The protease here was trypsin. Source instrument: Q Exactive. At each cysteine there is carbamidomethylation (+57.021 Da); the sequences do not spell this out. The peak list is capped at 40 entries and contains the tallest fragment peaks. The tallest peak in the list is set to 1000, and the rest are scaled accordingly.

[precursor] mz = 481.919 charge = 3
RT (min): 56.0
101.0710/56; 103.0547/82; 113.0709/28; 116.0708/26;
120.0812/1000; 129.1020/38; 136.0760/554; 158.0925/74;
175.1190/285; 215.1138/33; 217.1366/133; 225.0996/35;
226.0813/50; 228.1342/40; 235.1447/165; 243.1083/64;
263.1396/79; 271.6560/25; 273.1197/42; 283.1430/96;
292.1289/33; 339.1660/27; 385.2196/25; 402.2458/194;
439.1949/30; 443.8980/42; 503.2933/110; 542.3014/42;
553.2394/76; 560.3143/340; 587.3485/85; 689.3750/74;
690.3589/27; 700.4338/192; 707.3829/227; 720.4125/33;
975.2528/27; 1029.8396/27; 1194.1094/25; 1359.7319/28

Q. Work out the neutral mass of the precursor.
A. First m/z − 1.00728, then × 3: 1442.735 Da.

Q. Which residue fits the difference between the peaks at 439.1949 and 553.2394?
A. The gap amounts to 114.0445; the matching residue is asparagine (N) at residue mass 114.0429.

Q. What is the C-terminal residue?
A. R = arginine.

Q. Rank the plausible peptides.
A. FYQNLAFGTGGLR
Certainty: firm, 99%

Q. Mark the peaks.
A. [(120.0812, "imm F"), (136.0760, "imm Y"), (560.3143, "y6"), (175.1190, "y1"), (707.3829, "y7"), (402.2458, "y4"), (503.2933, "y5"), (283.1430, "a2"), (553.2394, "b4"), (158.0925, "y1-NH3"), (689.3750, "y7-H2O"), (243.1083, "internal QN"), (101.0710, "imm Q"), (273.1197, "internal GTGG"), (542.3014, "y6-H2O"), (228.1342, "internal NL"), (292.1289, "internal YQ"), (215.1138, "internal QN-CO"), (439.1949, "b3"), (690.3589, "y7-NH3"), (271.6560, "y6-H2O++"), (385.2196, "y4-NH3")]

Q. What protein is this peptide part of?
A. Phospho-sugar mutase (pgcA, A0A0B7H150, Treponema phagedenis), residues 42 to 54.